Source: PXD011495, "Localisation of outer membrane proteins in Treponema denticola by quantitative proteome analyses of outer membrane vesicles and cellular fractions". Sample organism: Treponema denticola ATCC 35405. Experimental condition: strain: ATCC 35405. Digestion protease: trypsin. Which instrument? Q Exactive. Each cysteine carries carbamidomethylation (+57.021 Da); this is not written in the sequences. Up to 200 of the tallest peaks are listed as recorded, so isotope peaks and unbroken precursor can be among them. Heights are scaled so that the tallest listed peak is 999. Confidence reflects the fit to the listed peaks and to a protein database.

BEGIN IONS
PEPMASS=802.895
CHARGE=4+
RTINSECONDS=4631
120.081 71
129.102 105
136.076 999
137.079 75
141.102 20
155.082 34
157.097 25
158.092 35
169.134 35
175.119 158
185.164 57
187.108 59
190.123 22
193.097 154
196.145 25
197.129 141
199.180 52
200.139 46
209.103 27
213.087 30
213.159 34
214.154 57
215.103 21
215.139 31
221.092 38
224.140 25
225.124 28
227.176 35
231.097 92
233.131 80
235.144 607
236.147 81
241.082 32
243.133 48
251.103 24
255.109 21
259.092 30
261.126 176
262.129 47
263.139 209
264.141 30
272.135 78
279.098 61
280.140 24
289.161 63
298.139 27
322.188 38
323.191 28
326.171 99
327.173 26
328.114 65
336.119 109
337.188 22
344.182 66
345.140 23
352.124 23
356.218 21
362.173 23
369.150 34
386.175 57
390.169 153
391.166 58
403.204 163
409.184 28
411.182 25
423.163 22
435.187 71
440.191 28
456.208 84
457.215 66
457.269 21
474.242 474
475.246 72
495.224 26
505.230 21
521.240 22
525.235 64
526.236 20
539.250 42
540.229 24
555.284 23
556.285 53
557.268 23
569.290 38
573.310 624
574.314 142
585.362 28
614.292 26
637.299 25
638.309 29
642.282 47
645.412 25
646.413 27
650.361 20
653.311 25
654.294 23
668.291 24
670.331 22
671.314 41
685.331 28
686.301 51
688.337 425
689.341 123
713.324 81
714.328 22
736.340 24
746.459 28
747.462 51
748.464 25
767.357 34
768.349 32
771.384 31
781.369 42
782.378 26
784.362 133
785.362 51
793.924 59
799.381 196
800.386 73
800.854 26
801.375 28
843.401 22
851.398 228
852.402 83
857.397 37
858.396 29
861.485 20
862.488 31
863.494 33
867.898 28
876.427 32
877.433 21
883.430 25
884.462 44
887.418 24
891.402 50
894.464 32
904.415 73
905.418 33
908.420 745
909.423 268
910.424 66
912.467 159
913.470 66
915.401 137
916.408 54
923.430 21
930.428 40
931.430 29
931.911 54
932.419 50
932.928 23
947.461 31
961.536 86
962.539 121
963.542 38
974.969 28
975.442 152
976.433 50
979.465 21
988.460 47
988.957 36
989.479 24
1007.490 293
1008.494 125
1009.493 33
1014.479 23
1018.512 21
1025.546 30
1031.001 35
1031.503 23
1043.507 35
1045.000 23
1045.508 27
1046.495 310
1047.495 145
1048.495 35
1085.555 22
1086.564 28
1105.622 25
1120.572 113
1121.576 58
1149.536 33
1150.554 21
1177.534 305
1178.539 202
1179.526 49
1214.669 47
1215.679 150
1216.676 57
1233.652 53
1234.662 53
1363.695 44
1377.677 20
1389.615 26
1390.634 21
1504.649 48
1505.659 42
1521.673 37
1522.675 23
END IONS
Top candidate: YVFDIEHAAMPDDKTELIIVGYDVANNR [very high, 99%]
Elemental formula: C143H218N36O46S
From protein: Protease complex-associated polypeptide (prcA, F7ITJ4)
Position in protein: 228-255
Observed mass: 3207.551 Da
Assigned peaks:
120.081: Imm-F
129.102: internal-VG-CO
136.076: Imm-Y
137.079: Imm-Y M+1
157.097: internal-VG
158.092: y(1)-NH3
175.119: y(1)
185.164: internal-IV-CO
187.108: internal-DV-CO
193.097: internal-GY-CO
199.180: internal-LI-CO
209.103: internal-HA
213.087: internal-PD
213.159: internal-IV
215.103: internal-DV
215.139: internal-IE-CO
221.092: internal-GY
225.124: internal-IE-H2O
227.176: internal-LI
231.097: internal-TE
235.144: a(2)
236.147: a(2) M+1
243.133: internal-IE
251.103: internal-YD-CO
263.139: b(2)
264.141: b(2) M+1
272.135: y(2)-NH3
279.098: internal-YD
280.140: internal-HAA
289.161: y(2)
326.171: internal-TEL-H2O
327.173: internal-TEL-H2O M+1
328.114: internal-PDD
336.119: internal-GYD
344.182: internal-TEL
356.218: internal-ELI
362.173: internal-VFD
386.175: y(3)-NH3
403.204: y(3)
409.184: internal-EHAA
411.182: internal-HAAM
435.187: internal-VGYD
456.208: internal-PDDK
474.242: y(4)
475.246: y(4) M+1
505.230: internal-FDIE
525.235: b(4)
526.236: b(4) M+1
556.285: y(5)-NH3
573.310: y(5)
574.314: y(5) M+1
670.331: y(6)-H2O
671.314: y(6)-NH3
686.301: b(12)-H2O²⁺
688.337: y(6)
689.341: y(6) M+1
767.357: b(6)
851.398: y(7)
852.402: y(7) M+1
876.427: a(7)
877.433: a(7) M+1
891.402: y(8)-NH3
904.415: b(7)
905.418: b(7) M+1
908.420: y(8)
909.423: y(8) M+1
910.424: y(8) M+2
931.911: b(16)²⁺
932.419: b(16)²⁺ M+1
932.928: b(16)²⁺ M+2
988.460: b(17)²⁺
988.957: b(17)²⁺ M+1
989.479: y(9)-H2O
1007.490: y(9)
1008.494: y(9) M+1
1009.493: y(9) M+2
1045.000: b(18)²⁺
1045.508: b(18)²⁺ M+1
1046.495: b(9)
1047.495: b(9) M+1
1048.495: b(9) M+2
1120.572: y(10)
1121.576: y(10) M+1
1149.536: a(10)
1177.534: b(10)
1178.539: b(10) M+1
1233.652: y(11)
1234.662: y(11) M+1
1389.615: b(12)
1504.649: b(13)
1505.659: b(13) M+1